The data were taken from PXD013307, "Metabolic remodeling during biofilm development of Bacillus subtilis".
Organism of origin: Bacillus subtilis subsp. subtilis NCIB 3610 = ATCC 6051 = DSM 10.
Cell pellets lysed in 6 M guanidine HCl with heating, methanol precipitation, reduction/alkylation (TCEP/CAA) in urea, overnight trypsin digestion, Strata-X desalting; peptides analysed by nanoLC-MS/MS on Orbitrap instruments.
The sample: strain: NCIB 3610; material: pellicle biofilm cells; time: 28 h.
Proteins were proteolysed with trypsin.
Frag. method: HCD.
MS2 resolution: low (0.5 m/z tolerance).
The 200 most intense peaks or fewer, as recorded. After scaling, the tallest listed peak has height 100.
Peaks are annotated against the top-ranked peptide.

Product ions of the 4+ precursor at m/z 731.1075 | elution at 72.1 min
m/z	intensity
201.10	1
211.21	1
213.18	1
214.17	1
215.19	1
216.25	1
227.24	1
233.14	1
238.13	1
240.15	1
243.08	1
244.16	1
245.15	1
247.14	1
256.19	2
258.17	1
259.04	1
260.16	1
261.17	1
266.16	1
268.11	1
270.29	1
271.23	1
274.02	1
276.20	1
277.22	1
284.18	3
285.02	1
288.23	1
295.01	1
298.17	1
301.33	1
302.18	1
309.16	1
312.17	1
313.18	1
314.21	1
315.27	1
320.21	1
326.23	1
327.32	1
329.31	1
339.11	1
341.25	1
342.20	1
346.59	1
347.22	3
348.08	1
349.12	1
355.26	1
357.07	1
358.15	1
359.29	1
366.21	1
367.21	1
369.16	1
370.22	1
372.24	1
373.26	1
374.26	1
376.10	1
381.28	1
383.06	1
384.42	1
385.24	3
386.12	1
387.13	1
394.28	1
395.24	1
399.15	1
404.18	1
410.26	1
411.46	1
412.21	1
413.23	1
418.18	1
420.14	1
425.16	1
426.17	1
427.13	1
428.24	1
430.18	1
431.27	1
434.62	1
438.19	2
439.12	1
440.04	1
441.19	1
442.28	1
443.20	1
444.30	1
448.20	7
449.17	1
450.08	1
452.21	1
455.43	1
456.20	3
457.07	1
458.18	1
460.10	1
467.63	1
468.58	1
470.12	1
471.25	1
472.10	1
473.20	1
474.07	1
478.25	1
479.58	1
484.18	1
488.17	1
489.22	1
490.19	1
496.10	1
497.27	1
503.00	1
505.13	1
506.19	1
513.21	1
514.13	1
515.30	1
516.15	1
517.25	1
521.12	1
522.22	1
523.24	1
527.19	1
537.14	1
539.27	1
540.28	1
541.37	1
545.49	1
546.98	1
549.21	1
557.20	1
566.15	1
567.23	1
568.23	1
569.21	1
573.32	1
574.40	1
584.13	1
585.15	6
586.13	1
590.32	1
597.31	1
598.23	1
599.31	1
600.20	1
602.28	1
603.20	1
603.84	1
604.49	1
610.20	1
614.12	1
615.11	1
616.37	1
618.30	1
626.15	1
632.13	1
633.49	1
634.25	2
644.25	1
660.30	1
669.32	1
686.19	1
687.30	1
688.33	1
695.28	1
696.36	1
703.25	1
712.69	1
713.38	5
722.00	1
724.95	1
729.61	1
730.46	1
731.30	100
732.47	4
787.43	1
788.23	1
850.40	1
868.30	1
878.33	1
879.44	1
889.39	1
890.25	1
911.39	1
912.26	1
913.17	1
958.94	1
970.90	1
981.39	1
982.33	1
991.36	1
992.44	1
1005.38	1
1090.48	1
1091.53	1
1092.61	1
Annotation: 276.20 is y2+ +EK, 347.22 is y3+ +A, 448.20 is y4+ +T, 634.25 is y5+ +W, 878.33 is y7+ +FP, 868.30 is b7+, 258.17 is y2-H2O+, 430.18 is y4-H2O+, 616.37 is y5-H2O+, 557.20 is b5-NH3+, 687.30 is b6-H2O+, 431.27 is y4-H2O+ isotope, 449.17 is y4+ isotope, 688.33 is b6-H2O+ isotope, 879.44 is y7+ isotope
Possible peptides:
#1 IEESDMYLYPDLNTFVIFPWTAEK (prob. 0.80)
#2 none of these (prob. 0.20)
Measured neutral mass: 2920.401 Da